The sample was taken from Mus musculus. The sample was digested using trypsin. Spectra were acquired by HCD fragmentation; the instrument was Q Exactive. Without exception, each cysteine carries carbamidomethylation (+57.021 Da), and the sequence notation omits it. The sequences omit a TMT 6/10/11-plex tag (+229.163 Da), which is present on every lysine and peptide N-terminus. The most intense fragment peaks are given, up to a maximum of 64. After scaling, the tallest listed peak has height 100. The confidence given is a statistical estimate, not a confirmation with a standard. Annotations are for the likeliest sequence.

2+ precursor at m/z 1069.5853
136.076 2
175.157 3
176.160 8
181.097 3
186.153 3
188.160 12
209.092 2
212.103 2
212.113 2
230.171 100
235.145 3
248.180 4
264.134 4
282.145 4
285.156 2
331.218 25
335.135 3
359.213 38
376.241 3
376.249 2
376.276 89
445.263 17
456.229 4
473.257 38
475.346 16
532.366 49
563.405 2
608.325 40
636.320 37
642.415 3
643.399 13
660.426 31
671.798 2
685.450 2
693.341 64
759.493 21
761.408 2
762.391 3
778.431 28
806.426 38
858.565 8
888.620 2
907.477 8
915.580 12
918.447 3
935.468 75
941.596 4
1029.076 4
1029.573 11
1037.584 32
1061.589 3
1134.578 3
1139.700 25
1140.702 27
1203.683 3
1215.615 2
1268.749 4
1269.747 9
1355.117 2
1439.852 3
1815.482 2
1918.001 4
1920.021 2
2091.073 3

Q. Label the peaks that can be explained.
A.
136.076  immonium Y
230.171  tag ion
285.156  internal VQG
331.218  a1
335.135  internal NYG
359.213  b1
376.276  y1
445.263  a2
456.229  b2-NH3
473.257  b2
475.346  y2
532.366  y3
608.325  a3
636.320  b3
642.415  y4-H2O
643.399  y4-NH3
660.426  y4
693.341  b4
759.493  y5
778.431  a5
806.426  b5
858.565  y6
907.477  a6
918.447  b6-NH3
935.468  b6
941.596  y7-CH4SO
1037.584  precursor-CH4SO 2+
1139.700  y9-CH4SO
1140.702  y9-CH4SO M+1
1268.749  y10-CH4SO

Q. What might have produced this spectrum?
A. ENYGIEPTM[+15.9949]VVQGVK
Reliability: 0.99
Other possibilities: none found

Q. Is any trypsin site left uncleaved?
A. None present.

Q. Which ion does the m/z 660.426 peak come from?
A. m/z 660.426 corresponds to y4, i.e. the last 4 residues (QGVK), charge 1+.

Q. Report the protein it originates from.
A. Ubiquitin-like modifier-activating enzyme 6 (Uba6, Q8C7R4), residues 977 to 991.

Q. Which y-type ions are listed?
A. y1, y2, y3, y4, y5 and y6.